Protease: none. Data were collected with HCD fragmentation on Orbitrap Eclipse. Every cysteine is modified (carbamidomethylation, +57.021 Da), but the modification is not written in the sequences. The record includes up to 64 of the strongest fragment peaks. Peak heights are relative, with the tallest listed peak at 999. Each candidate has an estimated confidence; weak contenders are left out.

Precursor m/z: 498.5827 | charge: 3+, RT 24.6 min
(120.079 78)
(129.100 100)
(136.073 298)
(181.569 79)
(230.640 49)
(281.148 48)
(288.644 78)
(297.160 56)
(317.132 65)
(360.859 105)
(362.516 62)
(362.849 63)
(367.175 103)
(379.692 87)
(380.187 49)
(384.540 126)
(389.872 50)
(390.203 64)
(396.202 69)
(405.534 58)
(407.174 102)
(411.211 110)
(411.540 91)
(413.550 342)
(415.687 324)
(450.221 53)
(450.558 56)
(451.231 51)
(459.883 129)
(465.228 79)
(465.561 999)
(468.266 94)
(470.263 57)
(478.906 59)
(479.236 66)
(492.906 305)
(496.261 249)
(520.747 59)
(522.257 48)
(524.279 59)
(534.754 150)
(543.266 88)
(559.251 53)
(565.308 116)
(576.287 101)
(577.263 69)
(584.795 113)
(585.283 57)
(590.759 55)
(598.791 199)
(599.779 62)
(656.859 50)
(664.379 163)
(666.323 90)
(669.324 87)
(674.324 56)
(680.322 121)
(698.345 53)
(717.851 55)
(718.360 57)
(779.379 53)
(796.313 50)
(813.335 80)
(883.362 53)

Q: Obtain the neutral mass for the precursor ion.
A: 1492.726 Da; that is (m/z − 1.00728) times 3.

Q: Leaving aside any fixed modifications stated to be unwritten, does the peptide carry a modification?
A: No modifications to list.

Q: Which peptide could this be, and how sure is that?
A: RCQNRDVRQYV
Match confidence: 99%

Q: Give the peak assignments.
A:
ion	m/z
Y immonium	136.07
y2	281.15
y6(2+)	390.20
b6-17(2+)	407.17
b6(2+)	415.69
b7(2+)	465.23
precursor-17(3+)	492.91
b8-17(2+)	534.75
b8(2+)	543.27
b4	559.25
y4	565.31
b9-17(2+)	598.79
y5	664.38
y10(2+)	669.32
b10-17(2+)	680.32
b6-17	813.34